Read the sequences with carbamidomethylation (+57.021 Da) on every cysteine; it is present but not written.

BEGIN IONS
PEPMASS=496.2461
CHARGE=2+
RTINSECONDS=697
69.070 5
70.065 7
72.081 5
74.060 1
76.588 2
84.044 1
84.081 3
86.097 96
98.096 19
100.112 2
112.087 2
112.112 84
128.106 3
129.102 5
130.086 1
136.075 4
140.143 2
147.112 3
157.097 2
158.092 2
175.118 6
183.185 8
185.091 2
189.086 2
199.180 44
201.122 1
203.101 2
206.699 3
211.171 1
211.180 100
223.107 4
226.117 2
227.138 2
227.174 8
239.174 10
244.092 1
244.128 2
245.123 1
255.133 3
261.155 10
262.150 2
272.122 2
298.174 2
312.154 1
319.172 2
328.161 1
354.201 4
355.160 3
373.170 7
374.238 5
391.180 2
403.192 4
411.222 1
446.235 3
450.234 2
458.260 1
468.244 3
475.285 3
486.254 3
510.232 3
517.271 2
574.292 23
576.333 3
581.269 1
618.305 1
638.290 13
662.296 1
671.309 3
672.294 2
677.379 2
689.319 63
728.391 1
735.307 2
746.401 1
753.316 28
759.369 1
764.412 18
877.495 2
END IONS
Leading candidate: (+26)-VIDGATM(ox)SR (0.75)
Assigned peaks:
  72.081 imm V
  74.060 imm T
  86.097 imm L/I
  98.096 a1
  112.087 imm R-NH3
  158.092 y1-NH3
  175.118 y1
  211.180 a2
  239.174 b2
  244.092 int. DGA
  245.123 y2-NH3
  262.150 y2
  354.201 b3
  411.222 b4
  446.235 y4-CH4SO
  510.232 y4
  517.271 y5-CH4SO
  574.292 y6-CH4SO
  581.269 y5
  638.290 y6
  689.319 y7-CH4SO
  735.307 y7-H2O
  753.316 y7

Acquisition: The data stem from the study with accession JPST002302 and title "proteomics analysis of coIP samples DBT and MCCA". This one is from Mus musculus. Experimental condition: treatment: anti-DBT antibody pull-down. The protein sample was treated with trypsin for digestion. Acquired on Q Exactive with HCD.